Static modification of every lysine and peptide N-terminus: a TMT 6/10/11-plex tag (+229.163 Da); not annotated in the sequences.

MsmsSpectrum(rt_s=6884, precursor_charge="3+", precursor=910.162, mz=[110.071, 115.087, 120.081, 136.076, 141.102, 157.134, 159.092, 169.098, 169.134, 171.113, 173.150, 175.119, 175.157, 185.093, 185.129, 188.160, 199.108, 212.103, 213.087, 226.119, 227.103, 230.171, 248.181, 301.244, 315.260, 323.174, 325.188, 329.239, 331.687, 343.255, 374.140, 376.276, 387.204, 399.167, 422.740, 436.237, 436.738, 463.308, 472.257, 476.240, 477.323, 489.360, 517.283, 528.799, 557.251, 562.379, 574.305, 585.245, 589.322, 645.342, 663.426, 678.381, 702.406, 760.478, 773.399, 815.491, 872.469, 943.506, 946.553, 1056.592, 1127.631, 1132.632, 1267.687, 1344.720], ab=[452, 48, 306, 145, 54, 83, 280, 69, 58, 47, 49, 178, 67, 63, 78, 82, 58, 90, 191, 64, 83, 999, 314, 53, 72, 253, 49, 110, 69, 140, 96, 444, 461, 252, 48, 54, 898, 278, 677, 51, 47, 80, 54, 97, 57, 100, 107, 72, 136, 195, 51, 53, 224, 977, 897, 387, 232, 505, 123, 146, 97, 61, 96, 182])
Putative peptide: ASEGAQVALAASVPDWWPTVSK, probability 99%
PTMs: only the fixed ones; Elemental formula: C119[13C]8H196N28[15N]2O36; Explained intensity: 48%; Cleavages seen: 16 of 21; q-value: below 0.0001; Protein match: Iron-sulfur cluster assembly factor IBA57, mitochondrial (IBA57, Q5T440); Taxon: Homo sapiens; Residues the ladder does not order: A1-E3, A11-V13, P14-D15
Assigned peaks: 159.09 -> immonium W, 230.17 -> whole tag, 376.28 -> y1, 399.17 -> internal PDW, 463.31 -> y2, 517.28 -> b3, 562.38 -> y3, 574.31 -> b4, 585.25 -> internal PDWW, 645.34 -> b5, 663.43 -> y4, 760.48 -> y5, 773.40 -> b6, 872.47 -> b7, 943.51 -> b8, 946.55 -> y6, 1056.59 -> b9, 1127.63 -> b10, 1132.63 -> y7, 1267.69 -> b12-H2O, 1344.72 -> y9

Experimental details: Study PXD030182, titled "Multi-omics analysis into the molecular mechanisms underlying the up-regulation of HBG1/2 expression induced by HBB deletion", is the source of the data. Species of origin: Homo sapiens. The protein sample was treated with trypsin for digestion. Setup: LTQ Orbitrap, HCD.